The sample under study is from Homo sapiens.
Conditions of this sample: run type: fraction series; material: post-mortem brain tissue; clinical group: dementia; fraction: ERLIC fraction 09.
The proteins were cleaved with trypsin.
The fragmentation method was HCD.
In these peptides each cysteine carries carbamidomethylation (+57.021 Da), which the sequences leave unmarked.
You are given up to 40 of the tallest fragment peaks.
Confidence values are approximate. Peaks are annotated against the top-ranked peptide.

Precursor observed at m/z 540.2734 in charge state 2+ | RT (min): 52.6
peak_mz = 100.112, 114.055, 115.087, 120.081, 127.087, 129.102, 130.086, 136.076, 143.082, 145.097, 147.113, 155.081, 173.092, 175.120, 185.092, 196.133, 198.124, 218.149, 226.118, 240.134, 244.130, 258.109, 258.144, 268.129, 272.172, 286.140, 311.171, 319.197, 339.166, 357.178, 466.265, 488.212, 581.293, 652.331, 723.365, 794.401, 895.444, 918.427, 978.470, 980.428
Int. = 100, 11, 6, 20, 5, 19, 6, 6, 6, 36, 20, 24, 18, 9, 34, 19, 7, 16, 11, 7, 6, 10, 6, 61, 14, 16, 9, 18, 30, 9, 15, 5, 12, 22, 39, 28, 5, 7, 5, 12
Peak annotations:
m/z 147.113: y1 +K
m/z 218.149: y2 +A
m/z 319.197: y3 +T
m/z 466.265: y4 +F
m/z 581.293: y5 +D
m/z 652.331: y6 +A
m/z 723.365: y7 +A
m/z 794.401: y8 +A
m/z 895.444: y9 +T
m/z 114.055: b1 +(ac)-A
m/z 185.092: b2 +A
m/z 286.140: b3 +T
m/z 357.178: b4 +A
m/z 129.102: y1-H2O
m/z 130.086: y1-NH3
m/z 268.129: b3-H2O
m/z 339.166: b4-H2O
m/z 258.144: a3
m/z 115.087: internal-AA-CO
m/z 143.082: internal-AA
m/z 145.097: internal-AT-CO
m/z 155.081: internal-AT-H2O
m/z 173.092: internal-AT
m/z 226.118: internal-ATA-H2O
m/z 244.130: internal-ATA
m/z 258.109: internal-AAD
m/z 120.081: Imm-F
Sequence: (ac)-AATAAADFTAK
Match probability: 99%
Modified residues: acetylation on the N-terminus
Chemical formula: C47H74N12O17
Cleavages seen: 10 of 10
Organism: Homo sapiens
Stretches of unproven order: none